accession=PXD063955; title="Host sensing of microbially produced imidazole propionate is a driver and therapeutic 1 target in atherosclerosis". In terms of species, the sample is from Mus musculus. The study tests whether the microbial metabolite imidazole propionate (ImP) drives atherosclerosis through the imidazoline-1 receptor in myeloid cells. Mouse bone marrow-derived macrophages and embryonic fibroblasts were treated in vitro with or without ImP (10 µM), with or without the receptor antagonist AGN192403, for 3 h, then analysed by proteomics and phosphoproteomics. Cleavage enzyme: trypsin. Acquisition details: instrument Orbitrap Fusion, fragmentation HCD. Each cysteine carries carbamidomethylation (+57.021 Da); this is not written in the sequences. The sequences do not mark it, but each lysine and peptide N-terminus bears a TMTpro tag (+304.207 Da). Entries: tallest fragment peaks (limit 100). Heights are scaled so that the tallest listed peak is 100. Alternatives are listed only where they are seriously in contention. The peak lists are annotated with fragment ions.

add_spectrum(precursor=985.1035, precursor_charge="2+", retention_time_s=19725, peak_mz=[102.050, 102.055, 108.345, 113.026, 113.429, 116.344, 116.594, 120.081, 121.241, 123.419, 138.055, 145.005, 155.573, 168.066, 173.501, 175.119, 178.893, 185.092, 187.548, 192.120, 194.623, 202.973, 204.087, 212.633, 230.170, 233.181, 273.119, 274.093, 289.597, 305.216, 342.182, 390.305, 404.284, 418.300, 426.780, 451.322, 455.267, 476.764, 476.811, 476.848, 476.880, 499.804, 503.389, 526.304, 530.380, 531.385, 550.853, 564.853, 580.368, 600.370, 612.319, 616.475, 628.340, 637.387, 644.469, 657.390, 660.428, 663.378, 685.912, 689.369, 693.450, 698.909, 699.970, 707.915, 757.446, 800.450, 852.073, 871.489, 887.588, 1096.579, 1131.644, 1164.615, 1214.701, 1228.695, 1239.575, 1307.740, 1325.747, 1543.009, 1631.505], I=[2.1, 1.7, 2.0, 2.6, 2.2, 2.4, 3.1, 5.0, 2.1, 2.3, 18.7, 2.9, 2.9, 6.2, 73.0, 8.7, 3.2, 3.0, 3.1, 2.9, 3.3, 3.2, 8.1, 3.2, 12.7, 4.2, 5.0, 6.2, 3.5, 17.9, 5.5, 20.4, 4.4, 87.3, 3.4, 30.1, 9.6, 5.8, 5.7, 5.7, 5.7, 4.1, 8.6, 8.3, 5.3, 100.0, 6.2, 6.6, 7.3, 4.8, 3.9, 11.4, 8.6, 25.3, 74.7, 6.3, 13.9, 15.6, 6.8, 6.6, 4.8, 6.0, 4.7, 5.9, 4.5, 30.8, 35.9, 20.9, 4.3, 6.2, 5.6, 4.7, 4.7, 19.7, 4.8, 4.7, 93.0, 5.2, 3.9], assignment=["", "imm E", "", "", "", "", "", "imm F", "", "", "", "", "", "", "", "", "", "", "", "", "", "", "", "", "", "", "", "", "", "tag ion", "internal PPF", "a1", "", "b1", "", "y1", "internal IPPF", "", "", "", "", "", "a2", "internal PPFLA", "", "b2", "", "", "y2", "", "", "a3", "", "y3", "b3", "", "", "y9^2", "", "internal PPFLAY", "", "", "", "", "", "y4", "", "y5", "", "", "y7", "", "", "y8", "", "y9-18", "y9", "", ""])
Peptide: IIIPPFLAYGEK - 0.99
Modified residues: only the fixed ones; Formula: C84[13C]14H155N15[15N]4O22; Theoretical neutral mass: 1968.1945 Da; Precursor mass error: -1.1 ppm; Explained intensity: 61%; Bonds covered: 10 of 11; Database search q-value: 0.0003; Protein's organism: Mus musculus